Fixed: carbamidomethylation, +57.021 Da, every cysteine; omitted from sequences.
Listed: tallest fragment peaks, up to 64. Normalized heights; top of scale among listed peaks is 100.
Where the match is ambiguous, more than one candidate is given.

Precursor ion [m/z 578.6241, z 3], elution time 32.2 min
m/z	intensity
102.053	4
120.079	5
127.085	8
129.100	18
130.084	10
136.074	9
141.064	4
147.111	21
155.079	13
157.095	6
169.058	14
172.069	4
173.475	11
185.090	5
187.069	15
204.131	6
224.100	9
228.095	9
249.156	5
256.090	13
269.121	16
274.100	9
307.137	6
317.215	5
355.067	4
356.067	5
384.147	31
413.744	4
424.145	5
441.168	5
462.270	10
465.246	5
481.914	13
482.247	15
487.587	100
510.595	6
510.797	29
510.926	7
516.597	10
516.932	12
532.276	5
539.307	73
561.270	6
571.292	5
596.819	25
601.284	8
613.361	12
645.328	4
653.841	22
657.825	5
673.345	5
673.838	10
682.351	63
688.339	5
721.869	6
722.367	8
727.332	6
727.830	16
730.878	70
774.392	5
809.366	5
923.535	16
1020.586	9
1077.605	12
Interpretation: EGSPGNDGPPGRPGAAGLK
How sure: 0.99
Modified residues: none | Formula: C72H116N24O26 | Precursor mass error: +0.7 ppm | Explained intensity: 79% | Cleavages seen: 12 of 18 | Order not fixed by the main ion series: E1-G2, G11-R12, P13-A16, G17-L18
Fragment ions: a1 102.053 | int. PG-CO 127.085 | y1-H2O 129.100 | y1-NH3 130.084 | y1 147.111 | int. PG 155.079 | int. SP-CO 157.095 | b2-H2O 169.058 | int. GN 172.069 | int. SP 185.090 | b2 187.069 | b3-H2O 256.090 | int. PGN 269.121 | b3 274.100 | y3 317.215 | int. PGND 384.147 | y9 2+ 413.744 | int. PGNDG 441.168 | y10 2+ 462.270 | y16 3+ 487.587 | y11 2+ 510.797 | y17 3+ 516.597 | y17 3+ isotope 516.932 | y12 2+ 539.307 | y13 2+ 596.819 | y7 613.361 | y14-NH3 2+ 645.328 | y14 2+ 653.841 | y15-H2O 2+ 673.345 | y15-NH3 2+ 673.838 | y15 2+ 682.351 | y16-H2O 2+ 721.869 | y16-NH3 2+ 722.367 | y16 2+ 730.878 | y17 2+ 774.392 | y10 923.535 | y11 1020.586 | y12 1077.605

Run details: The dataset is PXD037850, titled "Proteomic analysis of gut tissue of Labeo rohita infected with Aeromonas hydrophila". The sample under study is from Labeo rohita. Conditions of this sample: material: intestine tissue; treatment: vehicle (PBS injection); time: 48 hours post infection. Proteolytic enzyme: trypsin. Instrument: Orbitrap Fusion; fragmentation: HCD.